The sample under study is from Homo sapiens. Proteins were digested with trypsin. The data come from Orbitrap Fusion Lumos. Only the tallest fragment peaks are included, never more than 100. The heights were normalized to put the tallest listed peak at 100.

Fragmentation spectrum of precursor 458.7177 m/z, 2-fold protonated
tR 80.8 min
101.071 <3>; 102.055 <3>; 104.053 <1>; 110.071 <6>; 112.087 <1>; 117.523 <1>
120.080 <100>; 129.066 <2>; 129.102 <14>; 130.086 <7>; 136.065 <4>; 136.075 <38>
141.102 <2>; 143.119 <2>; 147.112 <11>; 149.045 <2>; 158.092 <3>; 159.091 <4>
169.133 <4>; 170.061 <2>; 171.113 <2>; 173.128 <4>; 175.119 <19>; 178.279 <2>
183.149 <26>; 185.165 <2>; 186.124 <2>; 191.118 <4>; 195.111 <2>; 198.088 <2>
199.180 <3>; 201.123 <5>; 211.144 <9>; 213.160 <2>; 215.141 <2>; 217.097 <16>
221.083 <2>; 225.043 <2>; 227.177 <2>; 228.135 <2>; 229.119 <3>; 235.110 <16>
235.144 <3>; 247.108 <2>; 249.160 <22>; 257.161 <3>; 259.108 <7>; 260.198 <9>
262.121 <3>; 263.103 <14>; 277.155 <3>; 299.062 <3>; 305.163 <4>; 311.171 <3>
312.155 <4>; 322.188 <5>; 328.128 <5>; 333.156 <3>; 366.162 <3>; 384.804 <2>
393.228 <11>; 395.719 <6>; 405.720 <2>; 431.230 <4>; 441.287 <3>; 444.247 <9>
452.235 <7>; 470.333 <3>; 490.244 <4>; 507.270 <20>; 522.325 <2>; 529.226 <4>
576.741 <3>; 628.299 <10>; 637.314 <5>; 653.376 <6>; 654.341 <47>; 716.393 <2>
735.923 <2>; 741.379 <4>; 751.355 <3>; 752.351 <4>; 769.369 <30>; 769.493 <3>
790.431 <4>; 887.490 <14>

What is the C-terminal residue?
Arginine, symbol R.

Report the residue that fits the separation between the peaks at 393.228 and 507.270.
Measured gap 114.042 versus residue mass 114.043: a match to asparagine (N).

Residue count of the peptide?
Residue count: 7.

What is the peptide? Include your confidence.
FDFNAFR (99%)

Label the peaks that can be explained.
m/z 112.09: imm R-NH3
m/z 120.08: imm F
m/z 158.09: y1-NH3+
m/z 175.12: y1+
m/z 235.11: a2+
m/z 262.12: internal-FN
m/z 263.10: b2+
m/z 305.16: y2-NH3+
m/z 322.19: y2+
m/z 333.16: internal-FNA
m/z 393.23: y3+
m/z 490.24: y4-NH3+
m/z 507.27: y4+
m/z 637.31: y5-NH3+
m/z 654.34: y5+
m/z 751.36: y6-H2O+
m/z 752.35: y6-NH3+
m/z 769.37: y6+

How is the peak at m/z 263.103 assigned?
The peak at m/z 263.103 belongs to b2+, i.e. the first 2 residues (FD), charge 1+.